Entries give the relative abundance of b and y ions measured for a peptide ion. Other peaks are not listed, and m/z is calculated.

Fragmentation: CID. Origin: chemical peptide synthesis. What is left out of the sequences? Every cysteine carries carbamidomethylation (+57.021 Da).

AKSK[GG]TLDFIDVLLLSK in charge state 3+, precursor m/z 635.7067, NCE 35
1162.672/40 (y(10))
1118.620/10 (b(9))
1047.645/70 (y(9))
1005.536/90 (b(8))
917.538/20 (y(15)^2+)
900.576/230 (y(8))
880.004/210 (b(15)^2+)
858.468/140 (b(7))
853.490/150 (y(14)^2+)
836.488/510 (b(14)^2+)
809.974/390 (y(13)^2+)
787.492/1000 (y(7))
779.946/420 (b(13)^2+)
743.441/110 (b(6))
723.404/300 (b(12)^2+)
688.905/30 (y(12)^2+)
672.465/280 (y(6))
666.862/300 (b(11)^2+)
630.357/20 (b(5))
617.327/540 (b(10)^2+)
581.840/90 (y(10)^2+)
573.397/270 (y(5))
559.814/690 (b(9)^2+)
529.309/90 (b(4))
524.326/100 (y(9)^2+)
503.272/370 (b(8)^2+)
460.313/320 (y(4))
450.792/90 (y(8)^2+)
429.738/100 (b(7)^2+)
394.250/20 (y(7)^2+)
372.224/40 (b(6)^2+)
347.229/120 (y(3))
315.682/30 (b(5)^2+)
287.171/30 (b(3))
234.145/90 (y(2))
200.139/40 (b(2))

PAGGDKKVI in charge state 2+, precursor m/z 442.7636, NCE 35
787.467/80 (y(8))
753.425/70 (b(8))
716.430/260 (y(7))
659.409/20 (y(6))
654.357/170 (b(7))
526.262/70 (b(6))
487.360/150 (y(4))
398.167/190 (b(5))
394.237/150 (y(8)^2+)
377.216/1000 (b(8)^2+)
359.265/70 (y(3))
358.719/80 (y(7)^2+)
327.682/130 (b(7)^2+)
231.170/90 (y(2))
226.119/20 (b(3))
169.097/110 (b(2))
132.102/20 (y(1))

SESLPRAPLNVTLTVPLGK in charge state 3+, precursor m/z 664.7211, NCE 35
1164.637/40 (b(11))
1065.569/50 (b(10))
1041.630/20 (y(10))
953.062/30 (y(18)^2+)
951.526/50 (b(9))
927.587/50 (y(9))
923.525/20 (b(18)^2+)
895.015/30 (b(17)^2+)
888.541/650 (y(17)^2+)
845.025/80 (y(16)^2+)
838.442/20 (b(8))
828.519/510 (y(8))
789.946/240 (b(15)^2+)
788.483/1000 (y(15)^2+)
741.389/60 (b(7))
740.412/330 (b(14)^2+)
727.471/350 (y(7))
689.888/290 (b(13)^2+)
633.346/580 (b(12)^2+)
626.387/30 (y(12)^2+)
614.387/680 (y(6))
582.822/630 (b(11)^2+)
577.861/20 (y(11)^2+)
533.288/140 (b(10)^2+)
521.319/20 (y(10)^2+)
514.251/60 (b(5))
513.340/210 (y(5))
476.267/20 (b(9)^2+)
464.297/40 (y(9)^2+)
417.198/60 (b(4))
414.271/240 (y(4))
371.198/40 (b(7)^2+)
304.114/40 (b(3))
217.082/50 (b(2))